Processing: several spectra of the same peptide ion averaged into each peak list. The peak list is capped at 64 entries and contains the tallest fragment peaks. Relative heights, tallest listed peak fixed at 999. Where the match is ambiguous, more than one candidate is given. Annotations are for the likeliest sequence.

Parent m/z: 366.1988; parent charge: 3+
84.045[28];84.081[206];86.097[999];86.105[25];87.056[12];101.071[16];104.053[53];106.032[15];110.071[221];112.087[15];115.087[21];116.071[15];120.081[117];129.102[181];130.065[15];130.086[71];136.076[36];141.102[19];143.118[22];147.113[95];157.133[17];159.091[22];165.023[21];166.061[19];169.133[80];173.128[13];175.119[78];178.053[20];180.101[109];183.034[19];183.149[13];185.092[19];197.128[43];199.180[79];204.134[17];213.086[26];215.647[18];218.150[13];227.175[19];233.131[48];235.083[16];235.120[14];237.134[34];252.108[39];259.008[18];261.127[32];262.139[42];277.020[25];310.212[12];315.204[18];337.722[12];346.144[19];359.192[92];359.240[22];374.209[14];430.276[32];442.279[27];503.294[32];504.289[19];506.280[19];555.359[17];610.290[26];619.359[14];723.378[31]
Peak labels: y1 147.113 | y2 262.139 | y3 359.192 | y3++ 180.101 | y5 610.290 | y6 723.378 | b2 261.127 | b3 374.209 | y1-H2O 129.102 | y1-NH3 130.086 | b2-CH4SO 197.128 | b3-CH4SO 310.212 | a2 233.131 | int(PD-CO) 185.092 | int(IL-CO) 199.180 | int(PD) 213.086 | int(IL) 227.175 | int(HP) 235.120 | int(NH) 252.108 | K-NH3 immonium 84.081 | L/I immonium 86.097 | N immonium 87.056 | M immonium 104.053 | H immonium 110.071
Best hit: IM(ox)ILNHPDK [50%]; alternatively IM(ox)LLNHPDK [50%]
These differ only by I and L, which have the same mass.

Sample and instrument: Species sampled: Mus musculus. Acquired with HCD fragmentation.